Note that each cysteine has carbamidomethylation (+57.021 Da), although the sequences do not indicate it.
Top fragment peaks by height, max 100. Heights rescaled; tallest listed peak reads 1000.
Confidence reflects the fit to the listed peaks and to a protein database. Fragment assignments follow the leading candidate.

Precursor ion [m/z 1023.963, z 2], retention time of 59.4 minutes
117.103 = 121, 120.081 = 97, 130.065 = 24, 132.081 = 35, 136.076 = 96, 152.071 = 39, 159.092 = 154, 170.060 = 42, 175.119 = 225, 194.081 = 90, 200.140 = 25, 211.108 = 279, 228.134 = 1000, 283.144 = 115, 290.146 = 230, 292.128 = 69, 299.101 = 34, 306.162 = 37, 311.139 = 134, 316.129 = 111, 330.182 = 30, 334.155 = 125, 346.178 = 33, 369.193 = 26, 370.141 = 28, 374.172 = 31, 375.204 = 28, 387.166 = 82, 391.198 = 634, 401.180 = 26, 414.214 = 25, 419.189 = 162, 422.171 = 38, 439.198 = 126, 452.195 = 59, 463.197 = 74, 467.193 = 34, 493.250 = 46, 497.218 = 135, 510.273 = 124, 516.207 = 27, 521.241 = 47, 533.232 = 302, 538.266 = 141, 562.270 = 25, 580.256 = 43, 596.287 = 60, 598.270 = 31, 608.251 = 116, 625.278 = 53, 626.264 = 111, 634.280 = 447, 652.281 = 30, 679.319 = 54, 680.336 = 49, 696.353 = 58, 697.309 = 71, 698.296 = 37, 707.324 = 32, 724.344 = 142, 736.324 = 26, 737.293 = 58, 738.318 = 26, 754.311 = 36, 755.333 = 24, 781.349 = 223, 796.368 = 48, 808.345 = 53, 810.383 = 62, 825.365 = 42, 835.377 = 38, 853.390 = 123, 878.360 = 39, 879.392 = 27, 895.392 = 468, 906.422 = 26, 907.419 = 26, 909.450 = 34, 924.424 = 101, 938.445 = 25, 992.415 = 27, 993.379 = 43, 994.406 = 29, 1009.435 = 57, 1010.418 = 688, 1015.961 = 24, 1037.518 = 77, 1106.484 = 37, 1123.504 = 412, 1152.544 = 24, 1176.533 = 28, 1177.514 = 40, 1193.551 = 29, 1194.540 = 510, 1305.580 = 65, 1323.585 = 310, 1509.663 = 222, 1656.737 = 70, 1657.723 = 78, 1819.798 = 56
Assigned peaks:
175.119	y1
290.146	y2
419.189	y3
533.232	y4
634.280	y5
781.349	y6
895.392	y7
1010.418	y8
1123.504	y9
1194.540	y10
1323.585	y11
1509.663	y12
755.333	y12 2+
1656.737	y13
1819.798	y14
228.134	b2
391.198	b3
538.266	b4
724.344	b5
853.390	b6
924.424	b7
1037.518	b8
1152.544	b9
401.180	y3-H2O
516.207	y4-NH3
878.360	y7-NH3
992.415	y8-H2O
1106.484	y9-NH3
1176.533	y10-H2O
1177.514	y10-NH3
1305.580	y11-H2O
211.108	b2-NH3
374.172	b3-NH3
521.241	b4-NH3
707.324	b5-NH3
835.377	b6-H2O
906.422	b7-H2O
200.140	a2
510.273	a4
696.353	a5
283.144	internal YF-CO
292.128	internal QY
306.162	internal FW-CO
311.139	internal YF
316.129	internal WE
334.155	internal FW
387.166	internal WEA
439.198	internal QYF
463.197	internal FWE
497.218	internal YFW
625.278	internal QYFW
626.264	internal YFWE
120.081	imm(F)
136.076	imm(Y)
159.092	imm(W)
907.419	b7-H2O isotope
Possible identities:
1. VQYFWEALN[Deamidated]NFTNEDR [99%]
Theoretical neutral mass: 2045.9119 Da | Intensity explained: 82% | Bonds covered: 14 of 15 | Source protein: E3 ubiquitin-protein ligase HECTD3 (HECTD3, Q5T447) | Order not shown by the fragments: V1-Q2

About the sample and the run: The sample was obtained from Homo sapiens. For digestion, trypsin was used. Fragmentation: HCD.